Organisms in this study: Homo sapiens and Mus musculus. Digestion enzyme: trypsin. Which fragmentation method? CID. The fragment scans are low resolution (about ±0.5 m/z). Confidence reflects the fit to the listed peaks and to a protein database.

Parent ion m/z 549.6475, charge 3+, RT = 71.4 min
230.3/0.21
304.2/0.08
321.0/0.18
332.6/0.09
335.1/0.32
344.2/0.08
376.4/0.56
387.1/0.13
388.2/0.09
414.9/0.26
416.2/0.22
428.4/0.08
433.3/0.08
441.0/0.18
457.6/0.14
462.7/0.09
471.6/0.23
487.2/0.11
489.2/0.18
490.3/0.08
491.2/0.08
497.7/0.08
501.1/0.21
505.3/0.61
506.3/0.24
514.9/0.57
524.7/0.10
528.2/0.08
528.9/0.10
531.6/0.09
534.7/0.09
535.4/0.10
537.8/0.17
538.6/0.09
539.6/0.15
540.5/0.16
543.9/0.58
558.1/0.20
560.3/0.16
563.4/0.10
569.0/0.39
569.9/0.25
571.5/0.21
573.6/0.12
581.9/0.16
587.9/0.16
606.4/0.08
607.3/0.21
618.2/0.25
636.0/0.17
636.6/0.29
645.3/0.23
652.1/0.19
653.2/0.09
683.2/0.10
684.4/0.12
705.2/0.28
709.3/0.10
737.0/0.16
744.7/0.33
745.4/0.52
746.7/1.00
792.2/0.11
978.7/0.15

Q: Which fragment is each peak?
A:
- y(2), 505.3
- parent-H2O³⁺, 543.9
- b(7)²⁺, 514.9
- y(1), 376.4
- b(4)²⁺, 335.1
- b(9)²⁺, 636.6
- y(4), 705.2
- y(3), 618.2
- y(2) M+1, 506.3
- b(6)²⁺, 471.6
- y(2)-H2O, 487.2
- y(5), 792.2
- b(5)²⁺, 428.4
- y(4)-H2O²⁺, 344.2

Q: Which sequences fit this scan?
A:
  [+229.1629]-RPGEWSSLEK[+229.1629]: confident, 99%

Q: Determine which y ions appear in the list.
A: y1, y2, y3, y4 and y5.

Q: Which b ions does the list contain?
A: b4, b5, b6, b7 and b9.

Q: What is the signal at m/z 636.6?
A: Peak at m/z 636.6, assigned b(9)²⁺: the first 9 residues (RPGEWSSLE), charge 2+.

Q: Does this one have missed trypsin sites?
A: It has none.